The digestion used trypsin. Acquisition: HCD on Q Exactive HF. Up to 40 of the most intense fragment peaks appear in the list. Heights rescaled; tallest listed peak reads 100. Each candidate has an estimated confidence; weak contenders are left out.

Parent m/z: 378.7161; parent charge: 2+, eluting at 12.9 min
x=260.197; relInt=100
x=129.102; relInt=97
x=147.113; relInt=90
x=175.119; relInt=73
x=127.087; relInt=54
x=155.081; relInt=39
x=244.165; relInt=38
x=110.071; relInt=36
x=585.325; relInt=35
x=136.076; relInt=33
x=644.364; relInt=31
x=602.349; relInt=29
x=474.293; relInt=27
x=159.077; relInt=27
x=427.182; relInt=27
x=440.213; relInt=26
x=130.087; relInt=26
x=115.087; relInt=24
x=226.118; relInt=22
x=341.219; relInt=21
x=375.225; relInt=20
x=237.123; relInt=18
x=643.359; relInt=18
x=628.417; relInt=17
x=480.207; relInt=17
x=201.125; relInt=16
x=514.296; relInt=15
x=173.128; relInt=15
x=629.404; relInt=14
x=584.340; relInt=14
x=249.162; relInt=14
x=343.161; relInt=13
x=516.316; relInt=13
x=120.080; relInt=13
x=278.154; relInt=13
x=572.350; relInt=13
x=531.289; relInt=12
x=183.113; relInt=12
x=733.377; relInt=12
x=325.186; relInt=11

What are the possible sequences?
  GPQVDIK (prob. 0.98)

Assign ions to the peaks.
127.087 = a2, 129.102 = y1-H2O, 130.087 = y1-NH3, 147.113 = y1, 155.081 = b2, 260.197 = y2, 325.186 = internal PQV, 343.161 = internal QVD, 375.225 = y3, 440.213 = internal PQVD, 474.293 = y4, 480.207 = b5-NH3, 584.340 = y5-H2O, 585.325 = y5-NH3, 602.349 = y5

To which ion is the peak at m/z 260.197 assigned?
Ion y2 is the peak at m/z 260.197: the last 2 residues (IK), charge 1+.

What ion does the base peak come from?
For m/z 260.197, the assignment is y2: the last 2 residues (IK), charge 1+.

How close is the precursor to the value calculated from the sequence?
Calculated m/z: 378.7162; error: -0.1 ppm.

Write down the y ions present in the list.
y1, y2, y3, y4 and y5.